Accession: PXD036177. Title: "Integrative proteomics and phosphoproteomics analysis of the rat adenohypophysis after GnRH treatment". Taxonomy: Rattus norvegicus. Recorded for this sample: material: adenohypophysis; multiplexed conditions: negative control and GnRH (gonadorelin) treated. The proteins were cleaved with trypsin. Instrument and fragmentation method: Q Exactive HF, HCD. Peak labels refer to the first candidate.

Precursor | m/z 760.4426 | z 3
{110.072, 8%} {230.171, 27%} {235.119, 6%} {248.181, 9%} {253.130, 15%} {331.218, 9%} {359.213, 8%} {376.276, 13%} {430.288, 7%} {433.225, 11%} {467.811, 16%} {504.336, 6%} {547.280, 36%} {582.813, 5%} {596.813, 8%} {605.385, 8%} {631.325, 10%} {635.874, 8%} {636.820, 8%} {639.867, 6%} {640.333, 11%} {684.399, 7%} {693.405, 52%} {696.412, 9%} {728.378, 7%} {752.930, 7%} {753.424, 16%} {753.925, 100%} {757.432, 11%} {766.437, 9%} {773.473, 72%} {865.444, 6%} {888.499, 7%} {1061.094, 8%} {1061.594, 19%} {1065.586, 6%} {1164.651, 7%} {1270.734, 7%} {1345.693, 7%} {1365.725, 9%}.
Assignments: 376.276 y1 +K(tmt); 504.336 y2 +Q; 605.385 y3 +T; 773.473 y5 +PA; 888.499 y6 +D; 1345.693 y10; 331.218 b1 +(tmt)-T; 430.288 b2 +V; 467.811 b4++ +FK(tmt); 639.867 b7++ +PC(cam)S; 696.412 b8++ +L; 753.925 b9++ +D; 230.171 tag ion
Candidate: (tmt)-TVFK(tmt)PC(cam)SLDPATQK(tmt), 99%
Mods: a TMT 6/10/11-plex tag on the N-terminus, a TMT 6/10/11-plex tag on K4, carbamidomethylation on C6 and a TMT 6/10/11-plex tag on K14
Formula: C94[13C]12H174N21[15N]3O28S
Calculated monoisotopic mass: 2278.2964 Da
Error: +4.2 ppm
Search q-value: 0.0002
Protein's organism: Rattus norvegicus
Order not fixed by the main ion series: F3-K4, P5-S7, P10-A11